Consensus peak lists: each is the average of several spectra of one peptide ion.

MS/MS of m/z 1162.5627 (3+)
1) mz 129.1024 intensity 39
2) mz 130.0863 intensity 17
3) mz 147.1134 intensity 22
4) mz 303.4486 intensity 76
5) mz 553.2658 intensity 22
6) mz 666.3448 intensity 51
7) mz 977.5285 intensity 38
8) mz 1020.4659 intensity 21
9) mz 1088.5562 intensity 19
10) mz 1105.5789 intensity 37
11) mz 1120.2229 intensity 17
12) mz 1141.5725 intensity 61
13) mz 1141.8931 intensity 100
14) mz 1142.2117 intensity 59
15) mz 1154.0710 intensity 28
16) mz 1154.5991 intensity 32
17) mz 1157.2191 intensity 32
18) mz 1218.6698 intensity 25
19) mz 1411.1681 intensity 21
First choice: Q(pyro)VLDNLTMEKSDLEM(ox)QYETLQEELM(ox)ALKK, speculative; alternatively Q(pyro)VLDNLTM(ox)EKSDLEMQYETLQEELM(ox)ALKK, speculative
The peaks do not settle the modification site.
Fragment ions for the leading candidate: y1 (147.1134), y8 (977.5285), y9 (1105.5789), y10 (1218.6698), b5 (553.2658), b6 (666.3448), y1-H2O (129.1024), y1-NH3 (130.0863), y9-NH3 (1088.5562)

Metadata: Sampled organism(s): Escherichia coli. Precursors were fragmented using HCD.